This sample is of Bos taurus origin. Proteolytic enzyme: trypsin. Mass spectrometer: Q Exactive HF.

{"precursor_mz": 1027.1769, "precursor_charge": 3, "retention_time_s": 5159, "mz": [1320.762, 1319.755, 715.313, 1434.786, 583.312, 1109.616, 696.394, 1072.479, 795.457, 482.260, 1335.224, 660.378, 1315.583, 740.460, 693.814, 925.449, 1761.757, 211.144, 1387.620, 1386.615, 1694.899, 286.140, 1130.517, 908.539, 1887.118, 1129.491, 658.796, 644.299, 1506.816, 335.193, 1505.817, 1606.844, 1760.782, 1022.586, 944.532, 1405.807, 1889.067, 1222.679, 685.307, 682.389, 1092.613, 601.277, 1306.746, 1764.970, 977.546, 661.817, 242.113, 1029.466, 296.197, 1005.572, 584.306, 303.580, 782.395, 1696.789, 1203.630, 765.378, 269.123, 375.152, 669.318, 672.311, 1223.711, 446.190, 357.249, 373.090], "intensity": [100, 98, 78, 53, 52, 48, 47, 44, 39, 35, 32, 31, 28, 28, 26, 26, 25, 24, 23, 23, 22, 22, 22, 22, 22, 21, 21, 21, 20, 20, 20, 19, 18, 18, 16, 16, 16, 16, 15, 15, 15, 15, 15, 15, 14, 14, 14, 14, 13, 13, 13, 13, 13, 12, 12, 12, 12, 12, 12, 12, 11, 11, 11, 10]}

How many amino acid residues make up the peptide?
27 residues.

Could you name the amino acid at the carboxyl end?
Lysine, i.e. K.

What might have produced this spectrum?
#1 ERWENPLM(ox)GWASTADPLSNLVLTFSTK: 0.99

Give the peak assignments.
| m/z | ion |
|---|---|
| 211.144 | int PL |
| 269.123 | b2-NH3 |
| 335.193 | y3 |
| 375.152 | int STAD |
| 482.260 | y4 |
| 583.312 | y5 |
| 601.277 | b4 |
| 660.378 | y12(2+) |
| 672.311 | int PLM(ox)GWA |
| 685.307 | b11-NH3(2+) |
| 693.814 | b11(2+) |
| 696.394 | y6 |
| 715.313 | b5 |
| 795.457 | y7 |
| 908.539 | y8 |
| 925.449 | b7 |
| 1005.572 | y9-NH3 |
| 1022.586 | y9 |
| 1029.466 | b18(2+) |
| 1072.479 | b8 |
| 1092.613 | y10-NH3 |
| 1109.616 | y10 |
| 1129.491 | b9 |
| 1315.583 | b10 |
| 1319.755 | y12 |
| 1320.762 | y12 13C |
| 1386.615 | b11 |
| 1387.620 | b11 13C |
| 1434.786 | y13 |
| 1505.817 | y14 |
| 1506.816 | y14 13C |
| 1606.844 | y15 |
| 1760.782 | b15 |

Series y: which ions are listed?
y3, y4, y5, y6, y7, y8, y9, y10, y12, y13, y14 and y15.

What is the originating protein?
NADH dehydrogenase [ubiquinone] iron-sulfur protein 4, mitochondrial (NDUFS4, Q02375), residues 105 to 131.